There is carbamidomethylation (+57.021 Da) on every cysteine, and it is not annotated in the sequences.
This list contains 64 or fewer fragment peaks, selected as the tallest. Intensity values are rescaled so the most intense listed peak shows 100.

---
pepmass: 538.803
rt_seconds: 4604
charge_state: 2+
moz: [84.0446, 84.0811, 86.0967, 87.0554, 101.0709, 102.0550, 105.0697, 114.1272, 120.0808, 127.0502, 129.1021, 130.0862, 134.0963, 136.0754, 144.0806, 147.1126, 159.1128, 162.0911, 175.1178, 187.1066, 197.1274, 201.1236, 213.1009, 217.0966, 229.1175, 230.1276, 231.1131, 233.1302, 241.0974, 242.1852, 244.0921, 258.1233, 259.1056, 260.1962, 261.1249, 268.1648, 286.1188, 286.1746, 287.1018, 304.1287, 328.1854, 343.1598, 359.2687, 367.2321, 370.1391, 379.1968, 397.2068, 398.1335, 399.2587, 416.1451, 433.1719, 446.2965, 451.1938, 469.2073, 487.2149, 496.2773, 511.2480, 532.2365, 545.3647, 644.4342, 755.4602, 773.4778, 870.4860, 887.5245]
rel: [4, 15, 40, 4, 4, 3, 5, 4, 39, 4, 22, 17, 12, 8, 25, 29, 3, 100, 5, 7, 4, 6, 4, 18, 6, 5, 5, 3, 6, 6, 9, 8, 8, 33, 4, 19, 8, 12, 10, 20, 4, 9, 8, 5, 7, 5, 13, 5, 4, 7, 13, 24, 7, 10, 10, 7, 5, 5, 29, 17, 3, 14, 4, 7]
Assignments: immonium E-H2O at 84.0446, immonium K-NH3 at 84.0811, immonium L/I at 86.0967, immonium N at 87.0554, immonium E at 102.0550, immonium F at 120.0808, y_1-H2O+ at 129.1021, y_1-NH3+ at 130.0862, y_1+ at 147.1126, int(VS-CO) at 159.1128, a_1+ at 162.0911, int(VS) at 187.1066, int(EV-CO) at 201.1236, int(EV) at 229.1175, y_2-H2O+ at 242.1852, int(NE) at 244.0921, y_2+ at 260.1962, int(VVS-H2O) at 268.1648, b_2-H2O+ at 286.1188, int(VVS) at 286.1746, b_2-NH3+ at 287.1018, b_2+ at 304.1287, int(EVV) at 328.1854, int(NEV) at 343.1598, y_3+ at 359.2687, int(VSVL) at 399.2587, b_3-NH3+ at 416.1451, b_3+ at 433.1719, y_4+ at 446.2965, b_4+ at 532.2365, y_5+ at 545.3647, y_6+ at 644.4342, y_7-H2O+ at 755.4602, y_7+ at 773.4778, y_8-NH3+ at 870.4860, y_8+ at 887.5245
Proposed peptides:
#1 (+42.01)-FNEVVSVLK, 0.80
#2 anything else, 0.20
Observed mass: 1075.591 Da

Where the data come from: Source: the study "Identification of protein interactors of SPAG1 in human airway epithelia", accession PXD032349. Sample organism: Homo sapiens. The protease here was trypsin. Fragmentation: HCD; instrument: Q Exactive HF.